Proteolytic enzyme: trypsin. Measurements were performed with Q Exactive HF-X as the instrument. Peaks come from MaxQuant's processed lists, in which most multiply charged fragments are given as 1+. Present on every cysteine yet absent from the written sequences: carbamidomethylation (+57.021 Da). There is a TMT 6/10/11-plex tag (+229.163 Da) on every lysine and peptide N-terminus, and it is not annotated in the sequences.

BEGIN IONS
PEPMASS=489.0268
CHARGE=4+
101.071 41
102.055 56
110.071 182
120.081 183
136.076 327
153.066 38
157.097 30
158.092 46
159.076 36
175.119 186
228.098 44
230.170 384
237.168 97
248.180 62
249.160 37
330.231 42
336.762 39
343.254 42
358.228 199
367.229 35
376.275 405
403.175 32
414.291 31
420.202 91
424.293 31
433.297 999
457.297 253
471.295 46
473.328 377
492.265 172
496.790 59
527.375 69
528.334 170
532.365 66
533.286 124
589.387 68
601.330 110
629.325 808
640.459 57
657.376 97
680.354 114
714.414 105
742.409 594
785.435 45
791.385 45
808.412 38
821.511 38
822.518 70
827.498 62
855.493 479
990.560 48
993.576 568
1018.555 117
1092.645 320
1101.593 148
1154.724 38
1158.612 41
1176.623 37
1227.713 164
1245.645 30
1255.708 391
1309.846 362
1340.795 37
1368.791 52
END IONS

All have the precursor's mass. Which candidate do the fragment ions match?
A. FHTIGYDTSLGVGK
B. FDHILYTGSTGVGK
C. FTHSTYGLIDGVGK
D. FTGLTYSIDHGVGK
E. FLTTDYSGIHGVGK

B fits best.

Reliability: near certain
Fragment annotation:
376.275: y1
433.297: y2
532.365: y3
589.387: y4
492.265: b2
629.325: b3
742.409: b4
855.493: b5
1018.555: b6
1176.623: b8
1101.593: b7-H2O
1158.612: b8-H2O
1245.645: b9-H2O
601.330: a3
714.414: a4
827.498: a5
990.560: a6
157.097: GV internal
159.076: TG internal
110.071: H immonium
120.081: F immonium
136.076: Y immonium
230.170: intact tag